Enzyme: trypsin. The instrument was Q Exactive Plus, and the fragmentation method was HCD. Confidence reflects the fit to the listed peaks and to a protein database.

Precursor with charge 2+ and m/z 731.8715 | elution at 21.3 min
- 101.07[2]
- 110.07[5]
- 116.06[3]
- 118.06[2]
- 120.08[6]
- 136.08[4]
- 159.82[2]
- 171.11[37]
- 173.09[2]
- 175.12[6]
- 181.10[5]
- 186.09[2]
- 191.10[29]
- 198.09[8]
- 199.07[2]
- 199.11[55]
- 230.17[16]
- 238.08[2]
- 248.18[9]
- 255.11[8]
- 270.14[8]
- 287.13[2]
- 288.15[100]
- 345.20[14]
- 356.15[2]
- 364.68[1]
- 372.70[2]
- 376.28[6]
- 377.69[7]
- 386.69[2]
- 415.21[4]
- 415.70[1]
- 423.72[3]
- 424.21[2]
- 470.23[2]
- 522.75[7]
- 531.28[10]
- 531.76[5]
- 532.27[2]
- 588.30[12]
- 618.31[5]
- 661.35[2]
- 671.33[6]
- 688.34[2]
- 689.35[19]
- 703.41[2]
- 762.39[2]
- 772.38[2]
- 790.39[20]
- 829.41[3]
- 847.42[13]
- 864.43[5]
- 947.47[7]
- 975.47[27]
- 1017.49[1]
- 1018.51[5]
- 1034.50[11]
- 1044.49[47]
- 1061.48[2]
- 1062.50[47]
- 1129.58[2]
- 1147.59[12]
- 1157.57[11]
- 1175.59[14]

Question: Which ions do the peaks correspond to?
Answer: 288.15 [y3+], 199.11 [int PT], 1062.50 [b8+], 1044.49 [b8-H2O+], 171.11 [int PT-CO], 191.10 [y2+], 975.47 [b7+], 790.39 [b5+], 689.35 [b4+], 230.17 [whole tag], 345.20 [b1+], 1175.59 [b9+], 847.42 [b6+], 1147.59 [a9+], 588.30 [b3+], 1034.50 [a8+], 1157.57 [b9-H2O+], 531.28 [b2+], 270.14 [y3-H2O+], 947.47 [a7+], 671.33 [b4-H2O+], 181.10 [int PT-H2O], 186.09 [int GQ], 772.38 [b5-H2O+], 287.13 [int TGQ], 101.07 [imm Q], 173.09 [y2-H2O+], 762.39 [a5+], 661.35 [a4+]

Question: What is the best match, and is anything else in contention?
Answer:
1. [TMT6plex]-DWGTTGQSIPTA (prob. 0.99)

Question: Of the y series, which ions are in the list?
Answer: y2 and y3.

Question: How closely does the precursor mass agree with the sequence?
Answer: Calculated m/z: 731.8724; error: -1.2 ppm.